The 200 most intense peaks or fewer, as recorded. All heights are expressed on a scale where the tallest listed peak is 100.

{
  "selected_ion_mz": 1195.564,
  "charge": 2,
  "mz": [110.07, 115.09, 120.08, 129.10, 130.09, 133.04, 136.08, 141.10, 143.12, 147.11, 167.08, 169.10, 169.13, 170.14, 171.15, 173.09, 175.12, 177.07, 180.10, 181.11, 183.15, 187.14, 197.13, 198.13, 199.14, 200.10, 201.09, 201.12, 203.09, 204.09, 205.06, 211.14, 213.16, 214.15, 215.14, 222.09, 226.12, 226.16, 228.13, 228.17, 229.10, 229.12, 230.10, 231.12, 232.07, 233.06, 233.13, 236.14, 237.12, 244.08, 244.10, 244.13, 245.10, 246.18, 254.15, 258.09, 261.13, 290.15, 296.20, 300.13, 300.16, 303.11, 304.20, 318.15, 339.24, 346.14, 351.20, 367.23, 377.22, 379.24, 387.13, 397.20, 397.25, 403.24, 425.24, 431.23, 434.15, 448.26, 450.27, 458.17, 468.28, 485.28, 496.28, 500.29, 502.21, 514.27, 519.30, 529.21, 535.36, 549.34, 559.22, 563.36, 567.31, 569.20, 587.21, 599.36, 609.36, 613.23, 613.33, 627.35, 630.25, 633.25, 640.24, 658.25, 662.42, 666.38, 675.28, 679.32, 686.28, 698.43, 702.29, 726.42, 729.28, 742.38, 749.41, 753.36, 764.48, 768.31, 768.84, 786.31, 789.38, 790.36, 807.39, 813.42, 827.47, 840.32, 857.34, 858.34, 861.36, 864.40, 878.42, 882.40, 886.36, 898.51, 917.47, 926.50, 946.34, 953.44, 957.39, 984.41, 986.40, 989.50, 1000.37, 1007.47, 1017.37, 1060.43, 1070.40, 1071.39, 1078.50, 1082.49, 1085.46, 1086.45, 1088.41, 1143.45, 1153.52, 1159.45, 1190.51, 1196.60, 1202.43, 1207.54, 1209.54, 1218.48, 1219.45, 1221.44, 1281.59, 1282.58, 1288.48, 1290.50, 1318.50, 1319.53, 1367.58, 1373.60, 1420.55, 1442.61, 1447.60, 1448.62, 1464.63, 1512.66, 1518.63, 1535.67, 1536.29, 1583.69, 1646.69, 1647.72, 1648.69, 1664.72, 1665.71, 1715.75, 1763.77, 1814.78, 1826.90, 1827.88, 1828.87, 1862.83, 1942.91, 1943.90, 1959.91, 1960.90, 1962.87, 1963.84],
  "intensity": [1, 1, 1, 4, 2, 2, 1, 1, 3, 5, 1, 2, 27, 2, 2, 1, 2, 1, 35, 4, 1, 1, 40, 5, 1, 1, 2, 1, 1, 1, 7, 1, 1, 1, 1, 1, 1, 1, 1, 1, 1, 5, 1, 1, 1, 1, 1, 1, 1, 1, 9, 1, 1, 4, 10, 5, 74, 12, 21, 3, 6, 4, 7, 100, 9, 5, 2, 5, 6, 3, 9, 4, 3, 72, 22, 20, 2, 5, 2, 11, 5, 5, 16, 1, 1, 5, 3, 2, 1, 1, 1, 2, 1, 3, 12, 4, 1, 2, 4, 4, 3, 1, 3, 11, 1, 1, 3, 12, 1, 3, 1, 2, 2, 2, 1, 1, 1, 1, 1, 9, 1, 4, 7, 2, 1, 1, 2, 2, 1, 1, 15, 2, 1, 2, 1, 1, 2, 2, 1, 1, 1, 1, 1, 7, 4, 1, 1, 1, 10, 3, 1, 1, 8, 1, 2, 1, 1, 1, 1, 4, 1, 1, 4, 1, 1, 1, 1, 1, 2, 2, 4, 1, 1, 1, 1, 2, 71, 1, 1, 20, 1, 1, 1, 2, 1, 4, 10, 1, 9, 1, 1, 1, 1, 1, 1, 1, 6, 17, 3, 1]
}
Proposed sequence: LM[+15.9949]GIPVVEAPC[+57.0215]EAEAQC[+57.0215]AAMVK
Confidence: 99%
Modifications: oxidation on M2, carbamidomethylation on C11 and carbamidomethylation on C17 | Molecular formula: C100H168N26O33S4 | Matched intensity: 71% | Cleavages seen: 20 of 21 | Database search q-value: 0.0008 | Protein match: Flap endonuclease 1 (LOC118277548, A0A2H1V8V8) | Organism: Spodoptera frugiperda | Precursor neutral mass: 2389.113 Da | Residues the ladder does not order: L1-M2
Identified fragments: 129.10 y1-H2O+, 130.09 y1-NH3+, 133.04 imm(C(cam)), 141.10 internal AP-CO, 147.11 y1+, 169.10 internal AP, 171.15 internal VV-CO, 173.09 internal EA-CO, 177.07 internal M[+15.9949]G-CO, 183.15 internal IP-CO, 197.13 b2-CH4SO+, 198.13 b2-CH4SO+ isotope, 199.14 internal VV, 200.10 internal AQ, 201.09 internal EA, 201.12 internal VE-CO, 203.09 internal AM, 205.06 internal M[+15.9949]G, 211.14 internal IP, 228.17 y2-H2O+, 229.12 internal VE, 230.10 internal PC[+57.0215]-CO, 231.12 internal MV, 232.07 internal C[+57.0215]A, 233.13 a2+, 246.18 y2+, 254.15 b3-CH4SO+, 258.09 internal PC[+57.0215], 261.13 b2+, 290.15 a3+, 296.20 internal PVV, 300.13 b3-H2O+, 300.16 internal VEA, 303.11 internal C[+57.0215]AA, 318.15 b3+, 367.23 b4-CH4SO+, 377.22 y3+, 387.13 internal PC[+57.0215]E, 403.24 a4+, 425.24 internal PVVE, 431.23 b4+, 434.15 internal C[+57.0215]AAM, 448.26 y4+, 458.17 internal EAPC[+57.0215], 496.28 internal PVVEA, 519.30 y5+, 563.36 b6-CH4SO+, 587.21 internal PC[+57.0215]EAE, 599.36 a6+, 627.35 b6+, 658.25 internal PC[+57.0215]EAEA, 662.42 b7-CH4SO+, 675.28 y12-H2O++, 679.32 y6+, 698.43 a7+, 726.42 b7+, 790.36 y7-NH3+, 807.39 y7+, 878.42 y8+, 882.40 y16++, 898.51 a9+, 926.50 b9+, 1007.47 y9+, 1078.50 y10+, 1190.51 y11-NH3+, 1207.54 y11+, 1367.58 y12+, 1447.60 y13-NH3+, 1448.62 y13-NH3+ isotope, 1464.63 y13+, 1518.63 y14-NH3+, 1535.67 y14+, 1646.69 y15-H2O+, 1664.72 y15+, 1763.77 y16+, 1862.83 y17+, 1959.91 y18+

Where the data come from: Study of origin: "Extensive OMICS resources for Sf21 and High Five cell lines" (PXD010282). Organisms in this study: Spodoptera frugiperda and Trichoplusia ni. Conditions of this sample: strain: Sf21; material: cells; extract: tryptic peptides, high pH reversed-phase prefractionated; method: MaxQuant Andromeda peak list, HCD FTMS. Enzyme: trypsin. Fragment m/z values are singly charged equivalents where a charge could be assigned, and as recorded otherwise.